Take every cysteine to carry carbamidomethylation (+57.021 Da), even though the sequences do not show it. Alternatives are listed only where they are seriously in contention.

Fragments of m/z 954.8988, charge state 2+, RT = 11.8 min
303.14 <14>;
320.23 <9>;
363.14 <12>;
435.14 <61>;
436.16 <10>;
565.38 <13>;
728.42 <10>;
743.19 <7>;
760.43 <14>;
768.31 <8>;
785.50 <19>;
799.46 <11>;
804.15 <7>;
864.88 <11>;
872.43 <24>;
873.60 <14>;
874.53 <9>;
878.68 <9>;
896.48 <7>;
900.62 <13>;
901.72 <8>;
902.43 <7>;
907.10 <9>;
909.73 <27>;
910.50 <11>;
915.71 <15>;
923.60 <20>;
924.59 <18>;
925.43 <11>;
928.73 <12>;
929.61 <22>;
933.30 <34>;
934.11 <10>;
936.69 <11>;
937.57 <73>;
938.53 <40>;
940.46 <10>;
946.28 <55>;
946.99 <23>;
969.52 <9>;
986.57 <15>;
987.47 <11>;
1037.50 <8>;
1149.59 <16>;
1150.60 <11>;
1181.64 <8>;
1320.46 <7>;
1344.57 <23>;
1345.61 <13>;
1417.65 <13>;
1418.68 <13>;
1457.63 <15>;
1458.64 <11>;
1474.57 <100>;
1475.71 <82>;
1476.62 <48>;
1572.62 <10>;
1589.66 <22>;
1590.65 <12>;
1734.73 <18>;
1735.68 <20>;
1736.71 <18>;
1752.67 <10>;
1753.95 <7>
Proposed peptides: {"YRDGPGNYNSGYCTER": "firm, 99%"}
Modifications: only the fixed ones; Molecular formula: C79H113N25O29S; Monoisotopic mass: 1907.7857 Da; Error: -1.4 ppm; Matched intensity: 57%; Cleavages seen: 11 of 15; From protein: Uncharacterized protein (Tb09.160.4750, Q38ET1); Location: 56-71; Taxon: Trypanosoma brucei; Residues whose order the peaks leave open: Y1-R2, G6-N7, C13-E15
Marked peaks: 303.14 = b2-NH3, 320.23 = b2, 435.14 = b3, 436.16 = b3 isotope, 565.38 = y4, 728.42 = y5, 743.19 = b7-NH3, 760.43 = b7, 768.31 = y6-NH3, 785.50 = y6, 872.43 = y7, 923.60 = b8, 946.28 = precursor-H2O²⁺, 969.52 = y8-NH3, 986.57 = y8, 987.47 = y8 isotope, 1037.50 = b9, 1149.59 = y9, 1150.60 = y9 isotope, 1181.64 = b11, 1320.46 = y11, 1344.57 = b12, 1345.61 = b12 isotope, 1417.65 = y12, 1418.68 = y12 isotope, 1457.63 = y13-NH3, 1458.64 = y13-NH3 isotope, 1474.57 = y13, 1475.71 = y13 isotope, 1572.62 = y14-NH3, 1589.66 = y14, 1590.65 = y14 isotope, 1734.73 = b15, 1735.68 = b15 isotope

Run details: This one is from Trypanosoma brucei brucei TREU927. Sample conditions: strain: TREU927; material: affinity-purified mitoribosomal small subunit assembly intermediate. The protease here was trypsin. Instrument of acquisition: LTQ Orbitrap Elite. Fragments were measured at unit resolution, so match them within 0.5 m/z.